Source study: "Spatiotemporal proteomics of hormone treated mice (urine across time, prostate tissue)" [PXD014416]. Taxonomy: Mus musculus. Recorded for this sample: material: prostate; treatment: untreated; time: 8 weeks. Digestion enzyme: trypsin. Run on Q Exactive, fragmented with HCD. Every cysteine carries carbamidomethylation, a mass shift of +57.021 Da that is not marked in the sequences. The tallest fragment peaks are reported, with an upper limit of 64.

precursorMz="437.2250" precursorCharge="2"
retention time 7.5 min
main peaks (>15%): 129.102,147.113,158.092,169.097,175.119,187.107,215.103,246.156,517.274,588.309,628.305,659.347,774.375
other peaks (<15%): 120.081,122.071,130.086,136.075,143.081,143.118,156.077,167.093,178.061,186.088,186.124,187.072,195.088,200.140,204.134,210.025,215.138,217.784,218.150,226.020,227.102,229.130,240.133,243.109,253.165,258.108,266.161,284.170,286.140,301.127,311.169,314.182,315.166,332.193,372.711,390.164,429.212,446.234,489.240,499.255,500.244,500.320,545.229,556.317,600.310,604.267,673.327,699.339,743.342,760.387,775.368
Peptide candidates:
1) VDAAANQGK - very strong, 99%
Mods: none | Theoretical neutral mass: 872.4352 Da | Explained intensity: 47% | Cleavages seen: 8 of 8 | Protein: Ribosome-binding protein 1 (Rrbp1, Q99PL5) | Residues: 793-801 | Neutral mass: 872.435 Da | Residues whose order the peaks leave open: none
Peak identities:
- 129.102: y1-18
- 215.103: b2
- 588.309: y6
- 187.107: a2
- 659.347: y7
- 774.375: y8
- 517.274: y5
- 147.113: y1
- 315.166: y3-17
- 130.086: y1-17
- 446.234: y4
- 204.134: y2
- 332.193: y3
- 286.140: b3
- 500.244: y5-17
- 258.108: internal DAA
- 314.182: y3-18
- 186.124: y2-18
- 429.212: y4-17